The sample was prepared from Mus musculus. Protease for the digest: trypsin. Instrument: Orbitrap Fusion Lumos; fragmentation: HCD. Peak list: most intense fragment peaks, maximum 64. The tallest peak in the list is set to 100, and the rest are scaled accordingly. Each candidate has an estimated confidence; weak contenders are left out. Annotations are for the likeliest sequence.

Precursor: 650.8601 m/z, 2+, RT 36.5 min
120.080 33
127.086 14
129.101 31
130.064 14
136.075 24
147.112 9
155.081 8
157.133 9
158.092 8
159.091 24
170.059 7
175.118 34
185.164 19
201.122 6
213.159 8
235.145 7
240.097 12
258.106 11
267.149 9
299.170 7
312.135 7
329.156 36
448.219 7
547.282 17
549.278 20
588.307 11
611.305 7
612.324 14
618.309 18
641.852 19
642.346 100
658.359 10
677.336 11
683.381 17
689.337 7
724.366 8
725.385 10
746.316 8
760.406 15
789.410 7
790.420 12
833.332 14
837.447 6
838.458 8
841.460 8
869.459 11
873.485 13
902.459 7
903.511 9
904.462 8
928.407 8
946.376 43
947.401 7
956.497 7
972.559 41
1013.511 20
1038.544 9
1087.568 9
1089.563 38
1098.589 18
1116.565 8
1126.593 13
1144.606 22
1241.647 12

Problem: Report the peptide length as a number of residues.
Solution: 12 residues long.

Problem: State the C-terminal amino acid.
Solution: Arginine, i.e. R.

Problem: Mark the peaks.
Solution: y(1) +R = 175.118; y(7) = 760.406; y(8) +L = 873.485; y(9) +V = 972.559; y(11) +GD = 1144.606; b(3) +RGD = 329.156; b(7) = 683.381; b(8) +W = 869.459; b(9) +S = 956.497; b(10) +G = 1013.511; b(11) +I = 1126.593; y(1)-NH3 = 158.092; a(8) = 841.460; parent-H2O^2 = 641.852; parent-NH3^2 = 642.346; Imm-W = 159.091

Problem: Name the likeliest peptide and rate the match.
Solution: RGDVLAAWSGIR (very strong, 99%)

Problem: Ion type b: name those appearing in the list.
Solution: b3, b7, b8, b9, b10 and b11.

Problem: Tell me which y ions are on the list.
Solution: y1, y7, y8, y9 and y11.

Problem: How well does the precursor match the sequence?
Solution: Expected m/z 650.8597; deviation +0.7 ppm.

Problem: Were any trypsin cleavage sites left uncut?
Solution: 1, on the C-terminal side of R1.